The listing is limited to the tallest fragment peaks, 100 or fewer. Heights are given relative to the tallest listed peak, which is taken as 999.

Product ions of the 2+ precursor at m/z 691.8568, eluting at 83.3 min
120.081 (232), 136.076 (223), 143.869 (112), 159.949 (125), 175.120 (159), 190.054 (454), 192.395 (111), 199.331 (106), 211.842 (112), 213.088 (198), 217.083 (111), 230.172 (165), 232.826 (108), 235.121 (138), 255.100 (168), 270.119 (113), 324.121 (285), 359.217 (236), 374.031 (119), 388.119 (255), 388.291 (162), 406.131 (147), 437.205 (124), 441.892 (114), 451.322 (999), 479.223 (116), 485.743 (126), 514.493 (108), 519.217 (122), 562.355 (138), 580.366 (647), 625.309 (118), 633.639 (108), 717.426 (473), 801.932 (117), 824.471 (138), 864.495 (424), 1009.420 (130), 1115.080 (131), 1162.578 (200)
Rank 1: [+42.0106]-M[+15.9949]ESIFHEK[+304.2071], 99%
Molecular formula: C55[13C]7H96N12[15N]2O19S
Precursor error: +8.5 ppm
Share of listed intensity explained: 51%
Cleavages seen: 6 of 7
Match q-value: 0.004
From protein: Ataxin-3 (Atxn3, Q9CVD2)
Protein positions: 1-8
Fragment matches: 120.08: imm F, 190.05: b_1, 217.08: ES internal, 255.10: b_2-CH4SO, 388.12: b_3-H2O, 406.13: b_3, 451.32: y_1, 519.22: b_4, 562.36: y_2-H2O, 580.37: y_2, 717.43: y_3, 864.50: y_4

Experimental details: The sample under study is from Mus musculus. Recorded for this sample: run type: fraction series; material: hippocampus; fraction: 27. Digested with trypsin. The measurements used Orbitrap Exploris 480 as the mass spectrometer and HCD for fragmentation.